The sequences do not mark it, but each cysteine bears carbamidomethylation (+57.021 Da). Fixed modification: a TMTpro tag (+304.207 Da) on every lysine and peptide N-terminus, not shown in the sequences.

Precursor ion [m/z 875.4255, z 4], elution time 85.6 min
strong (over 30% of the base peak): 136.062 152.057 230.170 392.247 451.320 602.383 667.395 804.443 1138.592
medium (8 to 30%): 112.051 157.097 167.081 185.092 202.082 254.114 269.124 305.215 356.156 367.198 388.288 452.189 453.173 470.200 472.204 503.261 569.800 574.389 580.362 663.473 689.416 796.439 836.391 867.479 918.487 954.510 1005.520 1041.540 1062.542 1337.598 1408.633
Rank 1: SPISDNSGCDAPGNSNPSLSVPSSAESEK
Probability: 99%
Formula: C131[13C]14H234N36[15N]4O57S; Calculated monoisotopic mass: 3497.6713 Da; Error: +0.4 ppm; Intensity explained: 75%; Bond coverage: 17 of 28; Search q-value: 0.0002; Protein's organism: Homo sapiens; Order not shown by the fragments: P2-I3, C9-D10, P12-V21
Explained peaks: 157.10: internal-PS-CO, 167.08: internal-PS-H2O, 185.09: internal-PS, 202.08: internal-NS, 269.12: internal-PGN, 305.22: cleaved tag, 356.16: internal-PGNS, 392.25: b1+, 451.32: y1+, 470.20: internal-PGNSN, 472.20: internal-PSSAE, 569.80: y8++, 574.39: a3+, 580.36: y2+, 602.38: b3+, 667.40: y3+, 689.42: b4+, 796.44: y4+, 804.44: b5+, 867.48: y5+, 918.49: b6+, 954.51: y6+, 1005.52: b7+, 1041.54: y7+, 1062.54: b8+, 1138.59: y8+, 1337.60: b10+, 1408.63: b11+

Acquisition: Source organism: Homo sapiens. Proteolytic enzyme: trypsin. Note that the data were acquired on Orbitrap Exploris 480 with HCD fragmentation.